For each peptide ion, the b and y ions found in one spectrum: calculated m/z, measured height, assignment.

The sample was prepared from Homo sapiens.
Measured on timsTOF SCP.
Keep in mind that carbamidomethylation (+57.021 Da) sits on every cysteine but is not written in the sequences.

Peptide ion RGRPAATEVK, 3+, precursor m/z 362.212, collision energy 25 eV
246.181 35 y2
269.664 26 b5++
305.183 28 b6++
355.706 86 b7++
370.231 39 b3
375.224 39 y3
420.228 100 b8++
464.764 27 y9++
469.762 25 b9++
476.271 47 y4
538.321 31 b5
547.309 27 y5
618.346 10 y6
710.406 13 b7
839.448 31 b8

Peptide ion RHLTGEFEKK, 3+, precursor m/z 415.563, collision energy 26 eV
275.208 30 y2
283.164 54 b5++
294.167 47 b2
347.685 31 b6++
404.250 32 y3
407.251 100 b3
419.719 37 y7++
485.741 25 b8++
508.299 52 b4
549.788 40 b9++
551.319 32 y4
565.320 72 b5
680.361 25 y5
694.363 55 b6
737.383 44 y6
838.430 38 y7
841.432 26 b7
970.474 10 b8

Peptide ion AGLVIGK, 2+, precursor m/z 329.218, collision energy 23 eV
317.218 31 y3
341.218 76 b4
416.287 75 y4
529.371 94 y5
586.392 100 y6

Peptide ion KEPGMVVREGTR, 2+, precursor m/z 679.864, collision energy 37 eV
412.219 100 b4
543.260 53 b5
618.332 80 y5
717.400 52 y6
741.396 51 b7
816.469 71 y7
1101.583 34 y10

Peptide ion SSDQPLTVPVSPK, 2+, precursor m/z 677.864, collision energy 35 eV
244.166 33 y2
290.098 43 b3
331.198 48 y3
418.157 39 b4
430.266 27 y4
515.210 21 b5
527.319 100 y5
626.387 21 y6
628.294 31 b6
727.435 27 y7
729.341 22 b7
840.519 28 y8
937.572 78 y9